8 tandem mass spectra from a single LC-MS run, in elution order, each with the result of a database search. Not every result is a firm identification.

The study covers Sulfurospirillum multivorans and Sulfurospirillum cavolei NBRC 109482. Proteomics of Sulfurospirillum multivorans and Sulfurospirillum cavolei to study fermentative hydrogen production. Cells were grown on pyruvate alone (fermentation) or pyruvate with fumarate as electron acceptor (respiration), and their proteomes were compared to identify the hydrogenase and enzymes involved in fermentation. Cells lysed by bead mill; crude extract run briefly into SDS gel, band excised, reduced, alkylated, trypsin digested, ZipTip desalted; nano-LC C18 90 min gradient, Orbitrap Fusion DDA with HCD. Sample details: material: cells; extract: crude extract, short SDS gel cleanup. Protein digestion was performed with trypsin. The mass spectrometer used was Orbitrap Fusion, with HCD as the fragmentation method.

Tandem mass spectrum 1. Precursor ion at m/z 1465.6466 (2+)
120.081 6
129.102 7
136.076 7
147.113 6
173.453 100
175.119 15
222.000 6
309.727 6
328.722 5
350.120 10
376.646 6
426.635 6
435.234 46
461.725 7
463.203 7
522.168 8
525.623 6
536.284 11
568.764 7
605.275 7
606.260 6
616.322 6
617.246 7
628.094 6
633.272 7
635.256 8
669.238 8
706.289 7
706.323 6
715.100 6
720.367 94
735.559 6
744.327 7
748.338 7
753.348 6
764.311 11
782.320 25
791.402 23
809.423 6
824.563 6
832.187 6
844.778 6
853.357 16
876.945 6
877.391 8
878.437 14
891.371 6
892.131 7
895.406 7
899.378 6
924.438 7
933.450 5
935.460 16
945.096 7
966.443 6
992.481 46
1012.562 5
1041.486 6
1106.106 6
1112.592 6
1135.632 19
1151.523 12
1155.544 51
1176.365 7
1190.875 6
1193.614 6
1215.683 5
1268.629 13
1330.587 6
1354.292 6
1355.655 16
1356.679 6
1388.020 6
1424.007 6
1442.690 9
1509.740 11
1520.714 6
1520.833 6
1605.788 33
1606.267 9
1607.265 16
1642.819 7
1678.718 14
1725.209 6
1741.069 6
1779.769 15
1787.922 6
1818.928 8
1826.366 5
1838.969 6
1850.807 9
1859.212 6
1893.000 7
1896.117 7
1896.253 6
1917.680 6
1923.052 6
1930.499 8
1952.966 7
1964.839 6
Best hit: LFGDSM[+15.9949]MIAN[+0.9840]ATGC[+57.0215]SSIYGGSAPSTPYR selected as M+2 (60%); or LFGDSMM[+15.9949]IANATGC[+57.0215]SSIYGGSAPSTPYR selected as M+3 (30%)
Protein's organism: Sulfurospirillum multivorans
Peak labels, assuming the first: 720.367 y6; 1155.544 y11; 435.234 y3; 992.481 y10; 791.402 y7; 935.460 y9; 1355.655 y13; 175.119 y1; 878.437 y8; 1268.629 y12; 536.284 y4; 1442.690 y14; 463.203 internal-M[+15.9949]MIA; 136.076 Imm-Y; 120.081 Imm-F

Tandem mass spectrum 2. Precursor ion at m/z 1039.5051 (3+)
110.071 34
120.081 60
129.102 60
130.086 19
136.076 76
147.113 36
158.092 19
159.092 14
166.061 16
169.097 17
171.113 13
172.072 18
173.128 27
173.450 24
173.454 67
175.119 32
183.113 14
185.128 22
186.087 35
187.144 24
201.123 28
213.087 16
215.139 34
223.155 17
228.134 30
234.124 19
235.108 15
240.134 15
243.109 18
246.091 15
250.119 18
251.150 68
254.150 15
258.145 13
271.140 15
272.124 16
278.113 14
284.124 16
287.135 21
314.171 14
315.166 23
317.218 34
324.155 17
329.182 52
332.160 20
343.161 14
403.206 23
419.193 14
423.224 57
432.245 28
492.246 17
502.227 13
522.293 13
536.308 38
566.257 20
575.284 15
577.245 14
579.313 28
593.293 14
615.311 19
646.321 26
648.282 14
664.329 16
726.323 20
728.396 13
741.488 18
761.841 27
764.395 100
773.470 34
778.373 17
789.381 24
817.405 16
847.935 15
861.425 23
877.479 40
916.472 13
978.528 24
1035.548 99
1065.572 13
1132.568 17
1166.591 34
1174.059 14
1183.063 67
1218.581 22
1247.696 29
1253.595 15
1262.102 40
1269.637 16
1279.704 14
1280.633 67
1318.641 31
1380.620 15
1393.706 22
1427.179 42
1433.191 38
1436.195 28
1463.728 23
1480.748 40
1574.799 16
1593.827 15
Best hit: TLNYTANN[+0.9840]GSTANQAISLNMGTLGQFDGLK selected as M+1 (70%); or TLNYTANNGSTAN[+0.9840]QAISLNMGTLGQFDGLK selected as M+1 (15%)
Protein's organism: Sulfurospirillum multivorans
Peak labels, assuming the first: 764.395 y7; 1035.548 y10; 136.076 Imm-Y; 1280.633 y12; 120.081 Imm-F; 129.102 y1-18; 329.182 b3; 877.479 y8; 1262.102 y25(2+); 1480.748 y14; 147.113 y1; 1166.591 y11; 215.139 b2; 317.218 y3; 432.245 y4; 579.313 y5; 646.321 b6-18; 187.144 a2; 978.528 y9; 315.166 internal-SLN; 1463.728 y14-17; 1393.706 y13; 287.135 internal-TAN; 130.086 y1-17; 492.246 b4; 778.373 b7; 664.329 b6; 575.284 b5-18; 1253.595 y25-17(2+); 1593.827 y15; 593.293 b5

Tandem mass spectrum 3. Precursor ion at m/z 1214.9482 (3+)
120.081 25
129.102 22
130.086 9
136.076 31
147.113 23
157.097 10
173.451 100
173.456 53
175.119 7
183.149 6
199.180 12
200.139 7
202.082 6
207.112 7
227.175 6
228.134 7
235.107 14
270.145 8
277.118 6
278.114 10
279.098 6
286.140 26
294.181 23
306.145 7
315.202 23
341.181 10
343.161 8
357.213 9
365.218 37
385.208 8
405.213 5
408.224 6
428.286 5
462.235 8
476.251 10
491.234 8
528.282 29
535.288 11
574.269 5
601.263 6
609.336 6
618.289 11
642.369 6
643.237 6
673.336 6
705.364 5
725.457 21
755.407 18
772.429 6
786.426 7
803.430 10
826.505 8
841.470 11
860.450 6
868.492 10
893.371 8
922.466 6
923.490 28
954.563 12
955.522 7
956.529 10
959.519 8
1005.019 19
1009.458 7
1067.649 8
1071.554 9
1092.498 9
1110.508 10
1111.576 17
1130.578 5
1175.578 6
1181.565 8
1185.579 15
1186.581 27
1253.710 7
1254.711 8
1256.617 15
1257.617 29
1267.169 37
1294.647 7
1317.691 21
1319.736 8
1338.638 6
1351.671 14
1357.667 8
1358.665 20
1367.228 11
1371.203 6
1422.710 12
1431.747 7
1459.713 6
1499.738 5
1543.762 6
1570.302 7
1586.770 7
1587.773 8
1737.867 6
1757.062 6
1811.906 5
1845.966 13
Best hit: IINNTAQM[+15.9949]SLDYGFKDANDFLDALQTPLSLPAK selected as M+2 (80%); or IINNTAQM[+15.9949]SLDYGFKDAN[+0.9840]DFLDALQTPLSLPAK selected as M+1 (5%)
The extra dalton could be deamidation or an isotope peak.
Protein's organism: Sulfurospirillum multivorans
Peak labels, assuming the first: 136.076 Imm-Y; 120.081 Imm-F; 315.202 y3; 147.113 y1; 129.102 y1-18; 725.457 y7; 755.407 b7; 954.563 y9; 199.180 a2; 130.086 y1-17; 826.505 y8; 1254.711 y12 iso1; 1067.649 y10; 462.235 internal-FKDA; 1253.710 y12; 200.139 y2-18; 609.336 b6-18; 227.175 b2; 428.286 y4

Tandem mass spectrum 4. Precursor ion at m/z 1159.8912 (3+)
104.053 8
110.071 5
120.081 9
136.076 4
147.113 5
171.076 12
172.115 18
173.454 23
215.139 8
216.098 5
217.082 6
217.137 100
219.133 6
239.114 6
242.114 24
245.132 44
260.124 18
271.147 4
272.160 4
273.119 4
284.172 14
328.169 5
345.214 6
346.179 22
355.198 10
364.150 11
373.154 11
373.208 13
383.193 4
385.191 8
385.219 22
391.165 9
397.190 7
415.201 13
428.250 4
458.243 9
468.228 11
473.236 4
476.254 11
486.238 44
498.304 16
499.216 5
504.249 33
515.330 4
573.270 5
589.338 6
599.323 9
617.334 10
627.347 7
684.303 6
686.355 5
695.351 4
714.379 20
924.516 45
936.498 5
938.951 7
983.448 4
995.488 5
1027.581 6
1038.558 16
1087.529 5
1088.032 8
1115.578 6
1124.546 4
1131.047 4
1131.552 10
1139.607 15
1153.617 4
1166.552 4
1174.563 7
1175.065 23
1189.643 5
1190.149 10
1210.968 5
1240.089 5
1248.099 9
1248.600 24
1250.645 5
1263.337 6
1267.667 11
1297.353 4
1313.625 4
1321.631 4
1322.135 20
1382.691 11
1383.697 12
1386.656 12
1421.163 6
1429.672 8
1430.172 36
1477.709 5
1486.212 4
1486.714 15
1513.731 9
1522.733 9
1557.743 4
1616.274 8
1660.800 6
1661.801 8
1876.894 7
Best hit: MITSAISEFFSSGQLSQ[+0.9840]FMDQTNPLSEITHK selected as M+2 (75%); or MITSAISEFFSSGQLSQFMDQTNPLSEITHK selected as M+3 (10%)
The extra dalton could be deamidation or an isotope peak.
Protein's organism: Sulfurospirillum multivorans
Peak labels, assuming the first: 217.137 a2; 924.516 y8; 486.238 b5-18; 245.132 b2; 1430.172 y25(2+); 504.249 b5; 1248.600 y22(2+); 242.114 internal-TSA-18; 1175.065 y21(2+); 385.219 y3; 346.179 b3; 714.379 y6; 1322.135 y23(2+); 260.124 internal-TSA; 498.304 y4; 1038.558 y9; 1139.607 y10; 284.172 y2; 415.201 b4-18; 373.208 internal-ITSA; 1383.697 y12 iso1; 1386.656 y24(2+); 1382.691 y12; 476.254 a5; 1267.667 y11; 364.150 internal-SEF; 617.334 b6; 1131.552 y20(2+); 120.081 Imm-F; 1513.731 y13; 599.323 b6-18; 1616.274 y29(2+); 215.139 internal-IT; 104.053 Imm-M; 1088.032 y19(2+); 1661.801 y14 iso1; 1876.894 y16; 938.951 y16(2+); 627.347 y5; 1660.800 y14; 1421.163 y25-18(2+); 239.114 internal-TH; 217.082 internal-SE; 589.338 a6; 328.169 b3-18; 110.071 Imm-H; 995.488 y17(2+); 147.113 y1; 1250.645 y11-17; 686.355 b7-18; 1477.709 y26-18(2+); 216.098 internal-TN; 1240.089 y22-17(2+); 272.160 internal-SAI; 1166.552 y21-17(2+); 1313.625 y23-17(2+); 273.119 internal-SGQ

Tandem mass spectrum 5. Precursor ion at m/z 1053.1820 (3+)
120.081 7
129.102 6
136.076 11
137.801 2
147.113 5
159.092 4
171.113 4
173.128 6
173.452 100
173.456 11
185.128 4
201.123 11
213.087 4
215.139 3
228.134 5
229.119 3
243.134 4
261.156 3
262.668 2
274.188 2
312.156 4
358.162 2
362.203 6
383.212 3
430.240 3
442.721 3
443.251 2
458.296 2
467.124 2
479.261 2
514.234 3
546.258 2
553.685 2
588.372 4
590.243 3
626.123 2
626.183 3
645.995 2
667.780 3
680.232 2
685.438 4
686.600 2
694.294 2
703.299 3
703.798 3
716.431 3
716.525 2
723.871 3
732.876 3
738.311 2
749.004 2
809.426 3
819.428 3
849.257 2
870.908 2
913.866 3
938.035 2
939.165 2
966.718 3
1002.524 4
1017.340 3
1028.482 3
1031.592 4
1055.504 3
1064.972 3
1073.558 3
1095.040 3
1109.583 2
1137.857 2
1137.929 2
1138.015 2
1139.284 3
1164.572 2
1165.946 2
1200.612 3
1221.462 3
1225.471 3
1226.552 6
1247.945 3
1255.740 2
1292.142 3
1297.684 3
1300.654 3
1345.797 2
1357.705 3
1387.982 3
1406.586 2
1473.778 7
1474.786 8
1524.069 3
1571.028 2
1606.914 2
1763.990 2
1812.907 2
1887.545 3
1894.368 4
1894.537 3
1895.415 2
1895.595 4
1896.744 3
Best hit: EHYM[+15.9949]QNSPSMIALYPDVMAMLQLLSQK selected as M+3 (45%); or EHYMQNSPSM[+15.9949]IALYPDVMAMLQLLSQK selected as M+3 (25%); or EH[+15.9949]YMQNSPSMIALYPDVMAMLQLLSQK selected as M+3 (5%)
Localization is not certain.
Peak labels, assuming the first: 136.076 Imm-Y; 1474.786 y13 iso1; 1473.778 y13; 129.102 y1-18; 362.203 y3; 147.113 y1; 1031.592 y9; 588.372 y5; 703.798 b12(2+) iso1; 703.299 b12(2+); 667.780 b11(2+); 1221.462 b10; 716.431 y6; 694.294 b12-18(2+)

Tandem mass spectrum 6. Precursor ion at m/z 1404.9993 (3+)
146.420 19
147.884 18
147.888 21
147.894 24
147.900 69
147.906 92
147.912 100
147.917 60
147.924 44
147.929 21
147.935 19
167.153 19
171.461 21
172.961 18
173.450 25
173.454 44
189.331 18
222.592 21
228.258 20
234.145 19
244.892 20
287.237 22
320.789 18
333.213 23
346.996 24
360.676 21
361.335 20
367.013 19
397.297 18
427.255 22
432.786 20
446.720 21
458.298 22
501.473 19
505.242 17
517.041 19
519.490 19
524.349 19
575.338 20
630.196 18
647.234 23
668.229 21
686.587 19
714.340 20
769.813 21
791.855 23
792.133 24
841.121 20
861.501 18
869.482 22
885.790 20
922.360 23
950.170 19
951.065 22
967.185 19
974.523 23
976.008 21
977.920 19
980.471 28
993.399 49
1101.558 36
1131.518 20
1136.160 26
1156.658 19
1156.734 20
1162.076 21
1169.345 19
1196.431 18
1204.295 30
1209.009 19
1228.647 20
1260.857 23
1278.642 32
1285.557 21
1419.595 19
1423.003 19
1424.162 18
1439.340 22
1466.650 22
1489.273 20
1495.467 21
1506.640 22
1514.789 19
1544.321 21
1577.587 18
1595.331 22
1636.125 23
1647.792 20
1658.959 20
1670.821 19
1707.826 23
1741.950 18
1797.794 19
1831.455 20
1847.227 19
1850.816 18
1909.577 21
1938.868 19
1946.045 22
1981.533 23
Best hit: DPSSMEGFAAPISGDNTVANAMVQLQYDSLSFYNSGIVSK selected as M+2 (55%)
Peak labels: 993.399 b10; 1101.558 y10; 647.234 b6; 333.213 y3; 922.360 b9; 1707.826 y15; 234.145 y2

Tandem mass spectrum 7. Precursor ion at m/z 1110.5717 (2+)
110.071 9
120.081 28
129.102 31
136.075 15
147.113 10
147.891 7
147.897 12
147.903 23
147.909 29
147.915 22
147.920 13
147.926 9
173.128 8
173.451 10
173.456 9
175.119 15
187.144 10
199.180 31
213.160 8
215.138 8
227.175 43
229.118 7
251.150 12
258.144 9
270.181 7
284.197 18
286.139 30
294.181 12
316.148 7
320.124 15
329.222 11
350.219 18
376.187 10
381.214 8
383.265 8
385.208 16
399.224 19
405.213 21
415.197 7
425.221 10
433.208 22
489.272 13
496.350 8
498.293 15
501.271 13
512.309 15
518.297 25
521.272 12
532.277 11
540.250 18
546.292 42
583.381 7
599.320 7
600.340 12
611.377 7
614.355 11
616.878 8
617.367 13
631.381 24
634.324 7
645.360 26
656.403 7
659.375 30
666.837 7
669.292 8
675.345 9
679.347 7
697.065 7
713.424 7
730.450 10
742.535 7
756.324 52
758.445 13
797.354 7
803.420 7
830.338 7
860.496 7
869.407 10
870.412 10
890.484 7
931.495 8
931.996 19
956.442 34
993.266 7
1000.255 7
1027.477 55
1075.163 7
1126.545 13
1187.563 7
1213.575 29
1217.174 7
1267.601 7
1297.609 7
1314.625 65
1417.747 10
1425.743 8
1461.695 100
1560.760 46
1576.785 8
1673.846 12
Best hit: ILFDGLVFTSVASISEDMFK selected as M+1 (99%)
PTMs: none
Protein's organism: Sulfurospirillum multivorans
Peak labels: 1461.695 y13; 1314.625 y12; 1027.477 y9; 756.324 y6; 1560.760 y14; 227.175 b2; 546.292 b5; 956.442 y8; 199.180 a2; 129.102 y1-18; 286.139 internal-DGL; 659.375 b6; 1213.575 y11; 120.081 Imm-F; 518.297 a5; 631.381 a6; 433.208 internal-LFDG; 540.250 y4; 385.208 internal-DGLV; 320.124 internal-FDG; 1126.545 y10; 489.272 b4; 758.445 b7; 294.181 y2; 1673.846 y15; 147.113 y1; 870.412 y7 iso1; 425.221 y3; 730.450 a7; 376.187 internal-LFD; 869.407 y7; 258.144 internal-SVA; 213.160 internal-LV; 669.292 y5; 270.181 internal-GLV; 1297.609 y12-17

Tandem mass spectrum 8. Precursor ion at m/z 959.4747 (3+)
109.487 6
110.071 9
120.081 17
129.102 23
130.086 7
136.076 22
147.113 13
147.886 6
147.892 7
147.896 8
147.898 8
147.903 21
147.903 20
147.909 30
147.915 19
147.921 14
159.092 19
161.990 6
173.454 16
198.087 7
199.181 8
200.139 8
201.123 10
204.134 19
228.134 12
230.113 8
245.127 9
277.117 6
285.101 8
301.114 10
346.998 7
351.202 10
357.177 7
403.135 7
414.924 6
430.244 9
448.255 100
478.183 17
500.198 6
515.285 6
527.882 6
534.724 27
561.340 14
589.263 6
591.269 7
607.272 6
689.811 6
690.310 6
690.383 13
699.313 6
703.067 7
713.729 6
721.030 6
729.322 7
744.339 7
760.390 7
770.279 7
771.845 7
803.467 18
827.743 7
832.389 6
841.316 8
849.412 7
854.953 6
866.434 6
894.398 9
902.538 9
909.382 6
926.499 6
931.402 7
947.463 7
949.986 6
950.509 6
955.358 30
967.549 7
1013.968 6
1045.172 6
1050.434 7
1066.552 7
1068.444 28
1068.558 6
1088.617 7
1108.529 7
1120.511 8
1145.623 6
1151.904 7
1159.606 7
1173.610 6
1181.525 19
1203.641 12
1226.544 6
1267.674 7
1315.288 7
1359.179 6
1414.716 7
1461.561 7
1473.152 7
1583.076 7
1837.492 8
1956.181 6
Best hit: M[+15.9949]HPDSADANLIQSYLDWVIEIPFGK selected as M+1 (75%); or MH[+15.9949]PDSADANLIQSYLDWVIEIPFGK selected as M+1 (25%)
Localization is not certain.
Peak labels, assuming the first: 448.255 y4; 955.358 b9; 1068.444 b10; 534.724 b10(2+); 129.102 y1-18; 136.076 Imm-Y; 204.134 y2; 1181.525 b11; 159.092 Imm-W; 803.467 y7; 478.183 b9(2+); 120.081 Imm-F; 561.340 y5; 147.113 y1; 690.383 y6; 1203.641 y10; 228.134 internal-NL; 351.202 y3; 301.114 internal-DAN; 902.538 y8; 430.244 y4-18; 894.398 b16(2+); 245.127 internal-PF; 110.071 Imm-H; 285.101 b2; 841.316 b8; 200.139 internal-NL-28; 130.086 y1-17; 591.269 b11(2+); 1050.434 b10-18; 1088.617 y9; 770.279 b7; 690.310 b13-18(2+) iso1; 689.811 b13-18(2+)